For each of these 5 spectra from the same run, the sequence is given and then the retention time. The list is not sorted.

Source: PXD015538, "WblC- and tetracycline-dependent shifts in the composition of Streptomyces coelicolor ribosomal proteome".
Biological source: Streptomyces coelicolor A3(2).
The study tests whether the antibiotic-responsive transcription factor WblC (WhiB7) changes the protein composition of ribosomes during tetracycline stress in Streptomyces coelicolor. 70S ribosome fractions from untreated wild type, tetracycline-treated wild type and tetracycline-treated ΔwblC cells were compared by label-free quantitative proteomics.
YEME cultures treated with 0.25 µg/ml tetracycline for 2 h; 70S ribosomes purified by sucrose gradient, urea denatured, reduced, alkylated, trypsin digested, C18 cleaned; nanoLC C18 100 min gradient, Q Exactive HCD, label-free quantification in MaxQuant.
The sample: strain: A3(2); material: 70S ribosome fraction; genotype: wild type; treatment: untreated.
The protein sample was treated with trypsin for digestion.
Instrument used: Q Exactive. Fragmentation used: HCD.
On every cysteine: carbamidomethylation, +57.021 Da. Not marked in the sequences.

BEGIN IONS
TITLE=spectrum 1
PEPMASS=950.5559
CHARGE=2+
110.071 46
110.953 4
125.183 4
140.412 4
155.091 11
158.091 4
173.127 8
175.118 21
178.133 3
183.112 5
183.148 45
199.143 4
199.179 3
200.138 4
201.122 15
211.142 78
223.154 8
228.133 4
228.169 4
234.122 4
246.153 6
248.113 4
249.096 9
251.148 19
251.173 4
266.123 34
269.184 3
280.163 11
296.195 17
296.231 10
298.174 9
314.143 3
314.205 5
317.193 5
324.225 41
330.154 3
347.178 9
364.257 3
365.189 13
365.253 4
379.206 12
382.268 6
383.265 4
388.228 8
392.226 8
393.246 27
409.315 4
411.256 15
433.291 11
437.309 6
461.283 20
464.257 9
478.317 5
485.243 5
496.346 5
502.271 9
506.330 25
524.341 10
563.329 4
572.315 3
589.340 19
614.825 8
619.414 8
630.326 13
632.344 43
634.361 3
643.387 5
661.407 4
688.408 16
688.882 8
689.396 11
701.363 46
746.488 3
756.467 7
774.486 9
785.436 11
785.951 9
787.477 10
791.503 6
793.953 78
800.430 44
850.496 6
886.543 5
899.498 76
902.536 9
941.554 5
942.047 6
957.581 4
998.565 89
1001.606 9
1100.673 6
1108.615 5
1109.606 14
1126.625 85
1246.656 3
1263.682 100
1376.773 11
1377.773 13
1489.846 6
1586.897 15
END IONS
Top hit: ISIPLIHQVVVAQNAAAR
Confidence: 0.99
Fragment ions: 110.071 immonium H; 158.091 y1-NH3; 173.127 a2; 175.118 y1; 183.112 b2-H2O; 183.148 internal IP-CO; 199.143 internal VV; 200.138 internal QV-CO; 201.122 b2; 211.142 internal IP; 223.154 internal IH-CO; 228.133 internal QV; 246.153 y2; 251.148 internal IH; 266.123 internal HQ; 280.163 internal SIP-H2O; 296.195 b3-H2O; 298.174 internal SIP; 314.143 internal AQN; 314.205 b3; 317.193 y3; 324.225 internal IPL; 365.189 internal HQV; 379.206 internal IHQ; 383.265 a4; 388.228 y4; 393.246 b4-H2O; 411.256 b4; 437.309 internal IPLI; 461.283 internal PLIH; 464.257 internal HQVV; 485.243 y5-NH3; 496.346 a5; 502.271 y5; 506.330 b5-H2O; 524.341 b5; 589.340 internal PLIHQ; 619.414 b6-H2O; 630.326 y6; 632.344 y12²⁺; 688.408 internal PLIHQV; 688.882 y13²⁺; 701.363 y7; 746.488 a7; 756.467 b7-H2O; 774.486 b7; 785.436 y15-NH3²⁺; 793.953 y15²⁺; 800.430 y8; 850.496 y16²⁺; 899.498 y9; 902.536 b8; 941.554 prec-H2O²⁺; 942.047 prec-NH3²⁺; 998.565 y10; 1001.606 b9; 1100.673 b10; 1109.606 y11-NH3; 1126.625 y11; 1246.656 y12-NH3; 1263.682 y12; 1376.773 y13; 1377.773 y13 iso1; 1489.846 y14; 1586.897 y15
Eluted at 74.9 min

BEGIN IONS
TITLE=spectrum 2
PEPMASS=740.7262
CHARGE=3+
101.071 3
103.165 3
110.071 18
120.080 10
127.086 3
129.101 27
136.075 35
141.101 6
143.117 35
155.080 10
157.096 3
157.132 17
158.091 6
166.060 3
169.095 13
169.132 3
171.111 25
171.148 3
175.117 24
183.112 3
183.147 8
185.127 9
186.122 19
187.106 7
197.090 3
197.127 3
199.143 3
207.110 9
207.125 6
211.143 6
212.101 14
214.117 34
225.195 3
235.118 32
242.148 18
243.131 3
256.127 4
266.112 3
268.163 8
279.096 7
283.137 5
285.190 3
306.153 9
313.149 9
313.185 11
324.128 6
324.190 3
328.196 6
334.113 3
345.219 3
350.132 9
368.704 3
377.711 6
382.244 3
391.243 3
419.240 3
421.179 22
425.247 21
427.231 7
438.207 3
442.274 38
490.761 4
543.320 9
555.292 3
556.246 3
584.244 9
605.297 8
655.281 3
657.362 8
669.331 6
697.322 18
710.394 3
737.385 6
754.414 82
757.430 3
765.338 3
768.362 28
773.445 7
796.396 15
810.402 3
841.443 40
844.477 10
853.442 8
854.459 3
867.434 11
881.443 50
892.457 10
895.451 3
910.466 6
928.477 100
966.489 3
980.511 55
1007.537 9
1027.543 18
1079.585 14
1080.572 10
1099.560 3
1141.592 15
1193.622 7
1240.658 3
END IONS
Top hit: LAPHADYLVVNVSSPNTPGLR
Confidence: 0.99
Fragment ions: 110.071 immonium H; 127.086 internal PG-CO; 136.075 immonium Y; 141.101 internal AP-CO; 143.117 internal GL-CO; 155.080 internal PG; 157.132 a2; 158.091 y1-NH3; 169.095 internal AP; 171.111 internal GL; 171.148 internal VV-CO; 175.117 y1; 185.127 b2; 186.122 internal VN-CO; 187.106 internal VS; 199.143 internal VV; 212.101 internal PN; 214.117 internal VN; 235.118 internal PH; 256.127 internal TPG; 268.163 internal PGL; 279.096 internal DY; 306.153 internal APH; 313.149 internal PNT; 313.185 internal VVN; 324.128 internal HAD; 328.196 y3-NH3; 345.219 y3; 350.132 internal ADY; 368.704 y7-H2O²⁺; 377.711 y7²⁺; 391.243 a4; 419.240 b4; 421.179 internal PHAD; 425.247 y4-NH3; 442.274 y4; 490.761 b9²⁺; 543.320 y5; 584.244 internal PHADY; 605.297 b6; 657.362 y6; 697.322 internal PHADYL; 737.385 y7-NH3; 754.414 y7; 768.362 b7; 841.443 y8; 881.443 b8; 892.457 y17-H2O²⁺; 910.466 y9-H2O; 928.477 y9; 980.511 b9; 1027.543 y10; 1079.585 b10; 1141.592 y11; 1193.622 b11; 1240.658 y12
Eluted at 59.2 min

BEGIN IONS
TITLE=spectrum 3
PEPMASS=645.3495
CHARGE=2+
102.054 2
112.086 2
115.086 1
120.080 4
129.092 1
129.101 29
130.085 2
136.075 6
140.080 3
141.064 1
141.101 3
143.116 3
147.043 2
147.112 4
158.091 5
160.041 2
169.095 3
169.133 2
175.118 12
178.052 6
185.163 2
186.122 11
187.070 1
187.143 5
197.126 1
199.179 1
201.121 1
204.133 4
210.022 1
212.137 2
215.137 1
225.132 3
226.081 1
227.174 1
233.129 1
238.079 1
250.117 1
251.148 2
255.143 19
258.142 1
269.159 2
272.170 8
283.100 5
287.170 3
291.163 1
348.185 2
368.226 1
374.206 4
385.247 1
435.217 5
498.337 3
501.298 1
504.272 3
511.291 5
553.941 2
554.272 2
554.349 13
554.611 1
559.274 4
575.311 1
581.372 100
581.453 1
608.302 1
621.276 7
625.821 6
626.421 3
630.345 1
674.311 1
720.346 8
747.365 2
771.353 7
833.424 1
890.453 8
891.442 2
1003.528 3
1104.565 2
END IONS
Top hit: GKTLGIVGESGSGK
Confidence: 0.90
Fragment ions: 102.054 immonium E; 129.101 y1-H2O; 130.085 y1-NH3; 147.112 y1; 169.095 b2-NH3; 186.122 b2; 204.133 y2; 269.159 b3-H2O; 287.170 b3; 291.163 y3; 348.185 y4; 435.217 y5; 621.276 y7; 720.346 y8; 833.424 y9; 890.453 y10; 1003.528 y11
Eluted at 19.2 min

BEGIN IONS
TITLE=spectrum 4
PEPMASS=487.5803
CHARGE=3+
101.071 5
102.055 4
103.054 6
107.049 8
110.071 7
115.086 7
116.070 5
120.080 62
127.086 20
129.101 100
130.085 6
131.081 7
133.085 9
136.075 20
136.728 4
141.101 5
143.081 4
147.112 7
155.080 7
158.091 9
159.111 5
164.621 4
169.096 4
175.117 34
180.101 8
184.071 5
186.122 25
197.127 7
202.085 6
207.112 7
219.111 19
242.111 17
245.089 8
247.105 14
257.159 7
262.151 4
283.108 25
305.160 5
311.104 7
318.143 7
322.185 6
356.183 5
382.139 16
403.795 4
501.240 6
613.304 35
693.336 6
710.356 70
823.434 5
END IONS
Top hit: M[+15.9949]YAAGKIPGSFFR
Confidence: 0.99
Fragment ions: 115.086 internal AA-CO; 120.080 immonium F; 127.086 internal PG-CO; 136.075 immonium Y; 143.081 internal AA; 155.080 internal PG; 158.091 y1-NH3; 175.117 y1; 186.122 internal GK; 242.111 internal PGS; 247.105 b2-CH4SO; 257.159 internal AGK; 283.108 a2; 305.160 y2-NH3; 311.104 b2; 318.143 b3-CH4SO; 322.185 y2; 382.139 b3; 613.304 y5; 693.336 y6-NH3; 710.356 y6; 823.434 y7
Eluted at 54.3 min

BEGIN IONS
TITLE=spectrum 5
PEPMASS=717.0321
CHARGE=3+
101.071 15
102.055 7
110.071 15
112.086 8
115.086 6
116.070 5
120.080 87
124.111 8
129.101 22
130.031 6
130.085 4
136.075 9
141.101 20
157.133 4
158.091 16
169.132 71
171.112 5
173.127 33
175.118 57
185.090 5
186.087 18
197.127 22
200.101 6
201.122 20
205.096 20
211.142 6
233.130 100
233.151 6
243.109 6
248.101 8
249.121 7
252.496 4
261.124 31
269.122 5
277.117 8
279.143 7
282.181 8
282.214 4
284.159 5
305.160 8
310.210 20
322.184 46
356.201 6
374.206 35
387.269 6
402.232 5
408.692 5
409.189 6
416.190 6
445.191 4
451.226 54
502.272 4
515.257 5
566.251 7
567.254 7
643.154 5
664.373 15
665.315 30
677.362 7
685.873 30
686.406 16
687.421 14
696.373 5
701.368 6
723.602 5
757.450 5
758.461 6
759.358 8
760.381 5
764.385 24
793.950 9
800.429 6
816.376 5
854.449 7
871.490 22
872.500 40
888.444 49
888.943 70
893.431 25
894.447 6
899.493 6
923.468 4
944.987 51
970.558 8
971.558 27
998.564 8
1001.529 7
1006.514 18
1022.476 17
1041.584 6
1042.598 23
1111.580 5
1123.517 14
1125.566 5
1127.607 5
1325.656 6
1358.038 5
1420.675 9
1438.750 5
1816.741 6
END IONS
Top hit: M[+15.9949]LIAQRPSLTEEVVDEFR
Confidence: 0.99
Fragment ions: 101.071 immonium Q; 102.055 immonium E; 112.086 immonium R-NH3; 120.080 immonium F; 158.091 y1-NH3; 173.127 internal SL-CO; 175.118 y1; 185.090 internal PS; 197.127 b2-CH4SO; 200.101 internal AQ; 201.122 internal SL; 233.130 a2; 249.121 internal EF-CO; 261.124 b2; 277.117 internal EF; 305.160 y2-NH3; 310.210 b3-CH4SO; 322.184 y2; 356.201 b3-H2O; 374.206 b3; 451.226 y3; 566.251 y4; 665.315 y5; 764.385 y6; 888.444 y15²⁺; 888.943 y15²⁺ iso1; 893.431 y7; 944.987 y16²⁺; 1001.529 y17²⁺; 1022.476 y8; 1123.517 y9; 1127.607 b10; 1420.675 y12
Eluted at 74.5 min